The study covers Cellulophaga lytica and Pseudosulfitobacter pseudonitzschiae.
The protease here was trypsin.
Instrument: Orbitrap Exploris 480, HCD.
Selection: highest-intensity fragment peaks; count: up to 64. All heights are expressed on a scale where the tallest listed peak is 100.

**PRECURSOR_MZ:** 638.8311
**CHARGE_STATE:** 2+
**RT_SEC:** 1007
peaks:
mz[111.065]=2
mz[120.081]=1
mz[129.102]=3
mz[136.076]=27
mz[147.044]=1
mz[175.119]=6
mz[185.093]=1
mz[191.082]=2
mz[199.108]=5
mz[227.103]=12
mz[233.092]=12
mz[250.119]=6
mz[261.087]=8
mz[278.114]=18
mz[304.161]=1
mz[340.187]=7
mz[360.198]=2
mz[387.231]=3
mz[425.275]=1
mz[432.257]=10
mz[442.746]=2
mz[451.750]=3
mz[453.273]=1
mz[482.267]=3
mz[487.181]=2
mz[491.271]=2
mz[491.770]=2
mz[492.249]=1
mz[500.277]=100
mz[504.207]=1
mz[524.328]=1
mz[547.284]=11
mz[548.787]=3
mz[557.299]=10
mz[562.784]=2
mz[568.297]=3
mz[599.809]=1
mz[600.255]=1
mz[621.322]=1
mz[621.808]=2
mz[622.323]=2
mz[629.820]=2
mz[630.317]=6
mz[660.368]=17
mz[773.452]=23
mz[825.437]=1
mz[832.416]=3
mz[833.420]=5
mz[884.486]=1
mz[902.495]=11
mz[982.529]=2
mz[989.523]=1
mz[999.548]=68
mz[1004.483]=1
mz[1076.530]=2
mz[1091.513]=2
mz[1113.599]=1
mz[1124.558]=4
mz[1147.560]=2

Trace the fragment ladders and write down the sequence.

Since the precursor at m/z 638.8311 has charge 2+, its neutral mass is 1275.648 Da.

y series, read from the C-terminus, beginning at water plus a proton (19.018):
y1 175.119: +156.101 = R
y2 304.161: +129.042 = E
y3 432.257: +128.096 = K
y4 547.284: +115.027 = D
y5 660.368: +113.084 = L/I
y6 773.452: +113.084 = L/I
y7 902.495: +129.043 = E
y8 999.548: +97.053 = P
y9 1113.599: +114.051 = N
Mass difference, last y ion to MH+: 163.06 = Y

b ladder, starting at 1.007 for a proton, read from the N-terminus:
b2 278.114: +277.107 = a gap, perhaps N + Y
b4 504.207: +226.093 = a gap, perhaps E + P

Peptide match YNPELIDKER; calc. mass 1275.646 Da. Telling L from I takes more than these masses.

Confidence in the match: secure, 99%
Fragment ions:
175.119  y1
304.161  y2
432.257  y3
547.284  y4
660.368  y5
773.452  y6
387.231  y6++
902.495  y7
451.750  y7++
999.548  y8
500.277  y8++
1113.599  y9
557.299  y9++
278.114  b2
504.207  b4
884.486  y7-H2O
442.746  y7-H2O++
982.529  y8-NH3
491.271  y8-H2O++
548.787  y9-NH3++
261.087  b2-NH3
487.181  b4-NH3
250.119  a2
629.820  parent-H2O++
630.317  parent-NH3++
199.108  internal-PE-CO
227.103  internal-PE
340.187  internal-PEL
453.273  internal-PELI
568.297  internal-PELID
136.076  Y immonium
491.770  y8-H2O++ isotope